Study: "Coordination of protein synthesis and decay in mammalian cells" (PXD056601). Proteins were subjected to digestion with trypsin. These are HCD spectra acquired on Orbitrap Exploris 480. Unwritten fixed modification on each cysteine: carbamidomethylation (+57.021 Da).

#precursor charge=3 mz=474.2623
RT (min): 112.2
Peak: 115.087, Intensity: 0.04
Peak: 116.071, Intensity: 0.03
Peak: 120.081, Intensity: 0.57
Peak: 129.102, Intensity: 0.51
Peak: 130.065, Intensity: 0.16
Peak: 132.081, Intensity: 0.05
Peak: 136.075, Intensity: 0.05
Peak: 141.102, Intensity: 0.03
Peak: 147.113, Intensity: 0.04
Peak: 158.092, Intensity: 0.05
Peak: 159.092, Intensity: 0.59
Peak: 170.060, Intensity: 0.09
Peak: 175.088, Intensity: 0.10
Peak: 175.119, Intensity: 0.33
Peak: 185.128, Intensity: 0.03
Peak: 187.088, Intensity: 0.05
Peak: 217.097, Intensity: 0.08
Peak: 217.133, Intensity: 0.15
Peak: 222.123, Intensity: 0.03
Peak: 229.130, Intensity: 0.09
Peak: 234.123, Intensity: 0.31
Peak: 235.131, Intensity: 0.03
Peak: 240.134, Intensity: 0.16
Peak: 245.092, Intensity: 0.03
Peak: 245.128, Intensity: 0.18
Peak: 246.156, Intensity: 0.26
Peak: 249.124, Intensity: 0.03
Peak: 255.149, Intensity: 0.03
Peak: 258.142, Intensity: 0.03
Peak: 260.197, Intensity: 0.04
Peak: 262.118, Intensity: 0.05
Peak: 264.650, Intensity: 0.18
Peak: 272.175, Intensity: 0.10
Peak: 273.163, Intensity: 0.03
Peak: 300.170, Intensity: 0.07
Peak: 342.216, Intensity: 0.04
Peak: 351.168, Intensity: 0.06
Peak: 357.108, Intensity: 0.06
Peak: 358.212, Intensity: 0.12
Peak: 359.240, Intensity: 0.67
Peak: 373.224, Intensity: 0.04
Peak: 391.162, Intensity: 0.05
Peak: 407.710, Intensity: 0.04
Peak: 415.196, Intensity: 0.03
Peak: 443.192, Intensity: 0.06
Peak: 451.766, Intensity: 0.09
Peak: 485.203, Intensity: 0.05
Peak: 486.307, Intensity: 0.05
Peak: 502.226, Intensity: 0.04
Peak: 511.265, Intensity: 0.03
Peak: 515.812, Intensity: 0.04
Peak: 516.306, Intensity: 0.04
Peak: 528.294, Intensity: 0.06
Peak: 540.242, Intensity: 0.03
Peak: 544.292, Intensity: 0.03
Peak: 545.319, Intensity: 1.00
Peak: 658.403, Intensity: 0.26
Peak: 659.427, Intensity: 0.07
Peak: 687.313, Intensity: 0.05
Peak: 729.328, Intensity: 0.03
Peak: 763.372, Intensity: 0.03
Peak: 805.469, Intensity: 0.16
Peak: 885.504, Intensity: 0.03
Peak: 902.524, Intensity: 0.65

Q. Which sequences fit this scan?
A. MLLQNYLQNRK - 0.90

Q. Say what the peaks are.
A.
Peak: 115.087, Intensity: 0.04 [?]
Peak: 116.071, Intensity: 0.03 [?]
Peak: 120.081, Intensity: 0.57 [?]
Peak: 129.102, Intensity: 0.51 [y1-H2O]
Peak: 130.065, Intensity: 0.16 [?]
Peak: 132.081, Intensity: 0.05 [?]
Peak: 136.075, Intensity: 0.05 [immonium Y]
Peak: 141.102, Intensity: 0.03 [?]
Peak: 147.113, Intensity: 0.04 [y1]
Peak: 158.092, Intensity: 0.05 [?]
Peak: 159.092, Intensity: 0.59 [?]
Peak: 170.060, Intensity: 0.09 [?]
Peak: 175.088, Intensity: 0.10 [?]
Peak: 175.119, Intensity: 0.33 [?]
Peak: 185.128, Intensity: 0.03 [?]
Peak: 187.088, Intensity: 0.05 [?]
Peak: 217.097, Intensity: 0.08 [?]
Peak: 217.133, Intensity: 0.15 [a2]
Peak: 222.123, Intensity: 0.03 [?]
Peak: 229.130, Intensity: 0.09 [?]
Peak: 234.123, Intensity: 0.31 [?]
Peak: 235.131, Intensity: 0.03 [?]
Peak: 240.134, Intensity: 0.16 [?]
Peak: 245.092, Intensity: 0.03 [?]
Peak: 245.128, Intensity: 0.18 [b2]
Peak: 246.156, Intensity: 0.26 [?]
Peak: 249.124, Intensity: 0.03 [?]
Peak: 255.149, Intensity: 0.03 [?]
Peak: 258.142, Intensity: 0.03 [?]
Peak: 260.197, Intensity: 0.04 [?]
Peak: 262.118, Intensity: 0.05 [?]
Peak: 264.650, Intensity: 0.18 [y4-NH3++]
Peak: 272.175, Intensity: 0.10 [?]
Peak: 273.163, Intensity: 0.03 [y4++]
Peak: 300.170, Intensity: 0.07 [?]
Peak: 342.216, Intensity: 0.04 [?]
Peak: 351.168, Intensity: 0.06 [?]
Peak: 357.108, Intensity: 0.06 [?]
Peak: 358.212, Intensity: 0.12 [b3]
Peak: 359.240, Intensity: 0.67 [?]
Peak: 373.224, Intensity: 0.04 [?]
Peak: 391.162, Intensity: 0.05 [?]
Peak: 407.710, Intensity: 0.04 [?]
Peak: 415.196, Intensity: 0.03 [?]
Peak: 443.192, Intensity: 0.06 [?]
Peak: 451.766, Intensity: 0.09 [?]
Peak: 485.203, Intensity: 0.05 [?]
Peak: 486.307, Intensity: 0.05 [?]
Peak: 502.226, Intensity: 0.04 [?]
Peak: 511.265, Intensity: 0.03 [?]
Peak: 515.812, Intensity: 0.04 [?]
Peak: 516.306, Intensity: 0.04 [?]
Peak: 528.294, Intensity: 0.06 [y4-NH3]
Peak: 540.242, Intensity: 0.03 [?]
Peak: 544.292, Intensity: 0.03 [?]
Peak: 545.319, Intensity: 1.00 [y4]
Peak: 658.403, Intensity: 0.26 [y5]
Peak: 659.427, Intensity: 0.07 [?]
Peak: 687.313, Intensity: 0.05 [?]
Peak: 729.328, Intensity: 0.03 [?]
Peak: 763.372, Intensity: 0.03 [b6]
Peak: 805.469, Intensity: 0.16 [?]
Peak: 885.504, Intensity: 0.03 [?]
Peak: 902.524, Intensity: 0.65 [?]

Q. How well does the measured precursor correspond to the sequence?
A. The expected m/z is 474.2625, making the error -0.4 ppm.

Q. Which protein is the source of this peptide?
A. Inositol 1,4,5-trisphosphate-gated calcium channel ITPR3 (Itpr3, P70227), residues 1689 to 1699.

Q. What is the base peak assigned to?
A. The peak at m/z 545.319 belongs to y4, i.e. the last 4 residues (QNRK), charge 1+.

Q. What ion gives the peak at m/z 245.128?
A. Peak m/z 245.128 -> b2: the first 2 residues (ML), charge 1+.